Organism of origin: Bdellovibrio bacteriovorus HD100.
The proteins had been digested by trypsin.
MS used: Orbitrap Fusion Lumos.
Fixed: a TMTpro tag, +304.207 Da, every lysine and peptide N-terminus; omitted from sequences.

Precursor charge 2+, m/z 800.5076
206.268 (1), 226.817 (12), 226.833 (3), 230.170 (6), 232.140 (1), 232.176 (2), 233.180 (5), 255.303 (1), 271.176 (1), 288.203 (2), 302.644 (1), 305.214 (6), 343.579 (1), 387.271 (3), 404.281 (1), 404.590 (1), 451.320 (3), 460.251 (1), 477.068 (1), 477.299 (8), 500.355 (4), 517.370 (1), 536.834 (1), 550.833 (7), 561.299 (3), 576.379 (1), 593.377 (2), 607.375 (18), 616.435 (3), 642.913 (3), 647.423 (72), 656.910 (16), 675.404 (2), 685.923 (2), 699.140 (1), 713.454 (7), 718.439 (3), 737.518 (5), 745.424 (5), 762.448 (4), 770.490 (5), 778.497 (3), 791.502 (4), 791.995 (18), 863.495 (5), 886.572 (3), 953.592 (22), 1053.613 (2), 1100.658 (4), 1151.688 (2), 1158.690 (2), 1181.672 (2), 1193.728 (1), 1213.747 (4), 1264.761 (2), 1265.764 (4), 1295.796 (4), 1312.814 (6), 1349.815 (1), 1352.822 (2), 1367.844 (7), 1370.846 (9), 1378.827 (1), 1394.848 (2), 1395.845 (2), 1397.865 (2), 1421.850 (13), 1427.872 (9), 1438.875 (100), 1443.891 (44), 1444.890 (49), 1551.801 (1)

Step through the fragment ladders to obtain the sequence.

The precursor has m/z 800.5076 and charge 2+, which gives a neutral mass of 1599.001 Da.

Here is the y series, read from the C-terminus and starting from water plus a proton (19.018):
y2 288.203: +269.185 = a gap (could be L/I + R, in either order)
y3 387.271: +99.068 = V
y4 500.355: +113.084 = L/I
y5 647.423: +147.068 = F
y6 762.448: +115.025 = D
y7 863.495: +101.047 = T
Delta mass, final y ion to intact peptide (MH+): 736.51 = K(+304.21) with the terminal +304.21

b-ion series, N-terminus onward, starting at 1.007 (a proton):
b1 737.518: +736.511 = K(+304.21) with the terminal +304.21
b3 953.592: +216.074 = a gap (could be C + L/I, or D + T, or E + S, in either order)
b4 1100.658: +147.066 = F
b5 1213.747: +113.089 = L/I
b6 1312.814: +99.067 = V
Subtracting water and the last b ion from MH+: 269.18 = a gap (could be L/I + R, in either order)

Together the steps give KTDFLV{269.185}, with each open stretch written as its mass. Mass does not tell L from I, so L stands for either.

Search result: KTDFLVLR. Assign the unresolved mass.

- LR: calculated 269.185, observed 269.185
Calculated mass 1599.001 Da; observed 1599.001 Da.

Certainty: 0.99
Annotated peaks:
* 271.176 = y2-NH3+
* 288.203 = y2+
* 305.214 = whole tag
* 387.271 = y3+
* 500.355 = y4+
* 550.833 = b4++
* 607.375 = b5++
* 647.423 = y5+
* 656.910 = b6++
* 713.454 = b7++
* 737.518 = b1+
* 745.424 = y6-NH3+
* 762.448 = y6+
* 791.502 = precursor-H2O++
* 791.995 = precursor-NH3++
* 863.495 = y7+
* 953.592 = b3+
* 1100.658 = b4+
* 1213.747 = b5+
* 1295.796 = b6-NH3+
* 1312.814 = b6+